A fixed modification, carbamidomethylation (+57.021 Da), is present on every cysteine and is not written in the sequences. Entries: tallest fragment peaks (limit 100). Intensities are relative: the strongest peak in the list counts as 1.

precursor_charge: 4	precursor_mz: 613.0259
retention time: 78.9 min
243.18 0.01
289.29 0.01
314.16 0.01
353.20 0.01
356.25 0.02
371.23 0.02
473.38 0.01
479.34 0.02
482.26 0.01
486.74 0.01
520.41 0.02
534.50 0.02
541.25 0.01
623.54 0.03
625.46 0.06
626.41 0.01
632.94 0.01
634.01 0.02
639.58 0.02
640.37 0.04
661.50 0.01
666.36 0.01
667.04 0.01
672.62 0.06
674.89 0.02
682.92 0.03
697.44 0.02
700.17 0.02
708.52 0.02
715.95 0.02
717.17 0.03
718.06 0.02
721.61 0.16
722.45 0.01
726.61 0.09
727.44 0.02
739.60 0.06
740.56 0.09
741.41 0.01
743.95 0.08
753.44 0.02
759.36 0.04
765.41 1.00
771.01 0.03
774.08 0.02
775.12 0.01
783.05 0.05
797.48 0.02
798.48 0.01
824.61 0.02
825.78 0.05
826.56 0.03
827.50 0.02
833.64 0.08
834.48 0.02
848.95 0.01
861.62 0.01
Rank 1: GVM[Oxidation]MVEHGDEVYEGM[Oxidation]IVGEHAK (50%) / GVMM[Oxidation]VEHGDEVYEGM[Oxidation]IVGEHAK (50%)
Same sequence; the site is what is uncertain.
Protein match: Large ribosomal subunit assembly factor BipA (typA, Q6MRF0)
Residues: 509-530
Taxon: Bdellovibrio bacteriovorus
Precursor neutral mass: 2448.074 Da
Peak assignments (best match):
479.34	y9++
625.46	y11++
640.37	y6+
674.89	y12++
739.60	y13++
753.44	y7+
765.41	y20+++

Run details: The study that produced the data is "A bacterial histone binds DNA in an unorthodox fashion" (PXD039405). Recorded for this sample: organism: Bdellovibrio bacteriovorus; material: cells; extract: sucrose gradient top fraction (soluble cytosolic proteins); method: LTQ Orbitrap Velos, CID, 120 min stepped gradient. Peptides were generated by digestion with trypsin. The method of fragmentation was CID. Expect fragment mass errors of up to 0.5 m/z.